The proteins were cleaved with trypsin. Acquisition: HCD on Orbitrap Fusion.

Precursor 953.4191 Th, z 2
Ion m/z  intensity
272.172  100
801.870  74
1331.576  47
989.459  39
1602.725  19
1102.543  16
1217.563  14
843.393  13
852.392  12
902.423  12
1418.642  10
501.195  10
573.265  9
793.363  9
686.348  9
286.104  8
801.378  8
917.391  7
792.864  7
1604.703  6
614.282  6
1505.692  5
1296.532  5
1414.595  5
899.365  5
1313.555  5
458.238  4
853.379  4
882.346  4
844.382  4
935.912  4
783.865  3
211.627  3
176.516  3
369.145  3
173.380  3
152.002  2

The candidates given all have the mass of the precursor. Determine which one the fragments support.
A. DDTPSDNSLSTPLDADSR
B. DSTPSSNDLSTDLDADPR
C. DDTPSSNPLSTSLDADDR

Choice B (DSTPSSNDLSTDLDADPR).

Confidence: 0.99
Labelled peaks: 272.17: y2; 458.24: y4; 573.27: y5; 686.35: y6; 801.38: y7; 902.42: y8; 989.46: y9; 1102.54: y10; 1217.56: y11; 1418.64: y13; 1505.69: y14; 1602.73: y15; 801.87: y15 2+; 852.39: y16 2+; 917.39: b9; 792.86: y15-H2O 2+; 793.36: y15-NH3 2+; 843.39: y16-H2O 2+; 286.10: b3-H2O; 501.20: internal-PSSND; 614.28: internal-PSSNDL